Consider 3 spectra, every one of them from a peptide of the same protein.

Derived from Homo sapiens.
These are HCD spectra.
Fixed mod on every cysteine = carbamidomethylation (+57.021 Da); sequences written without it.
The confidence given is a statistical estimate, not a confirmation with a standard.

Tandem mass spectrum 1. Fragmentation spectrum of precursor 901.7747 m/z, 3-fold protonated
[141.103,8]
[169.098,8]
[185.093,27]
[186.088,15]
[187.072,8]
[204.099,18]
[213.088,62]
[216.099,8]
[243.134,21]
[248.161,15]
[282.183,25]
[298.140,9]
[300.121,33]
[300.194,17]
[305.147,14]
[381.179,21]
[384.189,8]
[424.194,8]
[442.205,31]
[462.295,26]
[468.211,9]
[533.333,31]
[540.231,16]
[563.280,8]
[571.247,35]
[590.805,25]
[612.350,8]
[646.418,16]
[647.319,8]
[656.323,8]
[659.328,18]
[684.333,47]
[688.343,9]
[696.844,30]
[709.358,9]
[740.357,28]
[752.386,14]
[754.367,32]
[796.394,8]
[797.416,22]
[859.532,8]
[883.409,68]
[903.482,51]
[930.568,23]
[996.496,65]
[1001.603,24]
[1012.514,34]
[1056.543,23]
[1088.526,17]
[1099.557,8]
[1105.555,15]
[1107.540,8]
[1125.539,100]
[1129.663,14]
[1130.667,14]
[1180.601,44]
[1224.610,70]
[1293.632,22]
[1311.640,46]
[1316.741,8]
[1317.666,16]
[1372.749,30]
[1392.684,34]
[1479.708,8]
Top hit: DPPTETLELEVSPDPASQILEHTQG - 0.98
Assignments: internal PA-CO (141.103); internal PA (169.098); a2 (185.093); y2-H2O (186.088); y2-NH3 (187.072); y2 (204.099); b2 (213.088); internal SQ (216.099); internal LE (243.134); internal SPD (300.121); y3 (305.147); internal PDPA (381.179); internal PASQ (384.189); y4-H2O (424.194); y4 (442.205); internal PDPAS (468.211); b5 (540.231); y5 (571.247); y11++ (590.805); y6 (684.333); y13++ (696.844); y14++ (740.357); b7 (754.367); y7 (797.416); b8 (883.409); b9 (996.496); y9 (1012.514); b10 (1125.539); y11 (1180.601); b11 (1224.610); b12-H2O (1293.632); b12 (1311.640); y13 (1392.684); y14 (1479.708)

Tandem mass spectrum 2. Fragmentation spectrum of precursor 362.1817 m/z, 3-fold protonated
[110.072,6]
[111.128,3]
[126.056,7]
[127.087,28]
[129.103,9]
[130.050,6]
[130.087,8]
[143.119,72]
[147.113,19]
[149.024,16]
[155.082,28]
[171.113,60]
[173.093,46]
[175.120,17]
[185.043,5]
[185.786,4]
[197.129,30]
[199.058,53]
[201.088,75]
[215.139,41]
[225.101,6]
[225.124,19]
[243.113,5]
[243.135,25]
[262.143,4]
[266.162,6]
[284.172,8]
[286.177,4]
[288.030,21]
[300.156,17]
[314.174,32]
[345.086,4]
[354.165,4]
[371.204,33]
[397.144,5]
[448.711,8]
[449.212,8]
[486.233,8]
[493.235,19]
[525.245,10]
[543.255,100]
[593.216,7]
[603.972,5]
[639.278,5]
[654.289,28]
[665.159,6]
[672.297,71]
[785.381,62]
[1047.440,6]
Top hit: VAELEGDSHK - 0.99
Assignments: immonium H (110.072); y1-H2O (129.103); y1-NH3 (130.087); a2 (143.119); y1 (147.113); b2 (171.113); internal AE-CO (173.093); internal AE (201.088); internal EL-CO (215.139); internal SH (225.101); internal EL-H2O (225.124); internal EL (243.135); y2-H2O (266.162); y2 (284.172); b3 (300.156); internal AEL (314.174); y3 (371.204); y8-H2O++ (448.711); y8-H2O++ isotope (449.212); y4 (486.233); y9++ (493.235); y5-H2O (525.245); y5 (543.255); y6-H2O (654.289); y6 (672.297); y7 (785.381)

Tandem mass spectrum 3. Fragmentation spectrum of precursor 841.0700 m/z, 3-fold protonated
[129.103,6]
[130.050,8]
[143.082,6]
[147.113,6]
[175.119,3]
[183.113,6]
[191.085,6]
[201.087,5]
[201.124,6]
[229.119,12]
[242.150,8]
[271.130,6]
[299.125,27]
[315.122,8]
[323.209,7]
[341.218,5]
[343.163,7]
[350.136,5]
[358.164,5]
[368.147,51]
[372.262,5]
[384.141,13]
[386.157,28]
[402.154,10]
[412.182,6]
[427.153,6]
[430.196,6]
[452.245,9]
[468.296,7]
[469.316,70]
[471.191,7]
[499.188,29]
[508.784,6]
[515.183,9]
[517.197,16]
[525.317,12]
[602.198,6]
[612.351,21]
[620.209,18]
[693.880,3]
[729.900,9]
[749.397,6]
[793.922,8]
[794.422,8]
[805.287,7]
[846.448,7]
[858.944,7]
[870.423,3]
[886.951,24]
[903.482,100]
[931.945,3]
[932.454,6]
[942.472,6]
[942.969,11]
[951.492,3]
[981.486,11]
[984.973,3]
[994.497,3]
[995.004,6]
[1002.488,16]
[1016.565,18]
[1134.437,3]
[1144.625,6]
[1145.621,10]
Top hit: LESMCQGEEAELQLPGHSGPPVR - 0.98
Assignments: y1 (175.119); y9++ (452.245); y4 (468.296); y10++ (508.784); y5 (525.317); y6 (612.351); y13++ (693.880); y15++ (793.922); y15++ isotope (794.422); y17++ (886.951); y9 (903.482); y18-NH3++ (942.472); y18-NH3++ isotope (942.969); y10 (1016.565); y11 (1144.625)

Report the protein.
FK506-binding protein-like (FKBPL, Q9UIM3).

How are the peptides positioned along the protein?
DPPTETLELEVSPDPASQILEHTQG (41-65), VAELEGDSHK (70-79), LESMCQGEEAELQLPGHSGPPVR (164-186).

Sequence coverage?
17% of the protein: 58 of 349 residues.